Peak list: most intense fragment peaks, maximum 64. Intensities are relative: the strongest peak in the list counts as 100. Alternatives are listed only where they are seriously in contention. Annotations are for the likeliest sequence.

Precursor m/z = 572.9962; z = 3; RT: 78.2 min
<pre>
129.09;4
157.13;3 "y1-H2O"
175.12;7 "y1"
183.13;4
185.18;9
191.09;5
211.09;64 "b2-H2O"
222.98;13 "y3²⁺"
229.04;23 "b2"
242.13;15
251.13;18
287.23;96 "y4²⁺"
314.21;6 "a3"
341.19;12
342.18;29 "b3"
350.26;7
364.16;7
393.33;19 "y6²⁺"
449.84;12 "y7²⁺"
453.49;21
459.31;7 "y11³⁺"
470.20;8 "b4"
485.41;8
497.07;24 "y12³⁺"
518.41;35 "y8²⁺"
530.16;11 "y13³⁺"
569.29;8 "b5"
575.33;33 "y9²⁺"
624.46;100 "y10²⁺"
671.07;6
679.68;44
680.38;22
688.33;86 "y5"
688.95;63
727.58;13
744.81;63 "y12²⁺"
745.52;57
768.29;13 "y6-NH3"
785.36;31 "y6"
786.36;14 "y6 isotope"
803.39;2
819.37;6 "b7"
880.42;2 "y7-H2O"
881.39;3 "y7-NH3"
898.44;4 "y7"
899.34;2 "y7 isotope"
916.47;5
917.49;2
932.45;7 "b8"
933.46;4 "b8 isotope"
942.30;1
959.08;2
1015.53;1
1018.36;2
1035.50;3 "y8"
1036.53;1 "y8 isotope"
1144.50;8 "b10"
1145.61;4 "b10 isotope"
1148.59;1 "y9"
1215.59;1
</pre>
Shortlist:
- [Acetyl]-SVLQVLHIPDERLR: 0.99
Modified residues: acetylation on the N-terminus
Formula: C76H129N23O22
Calculated mass: 1715.9683 Da
Precursor mass error: -0.9 ppm
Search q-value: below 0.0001

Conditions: The proteins were cleaved with trypsin. Instrument and fragmentation method: Orbitrap Fusion, HCD. Fragments were measured at unit resolution, so match them within 0.5 m/z.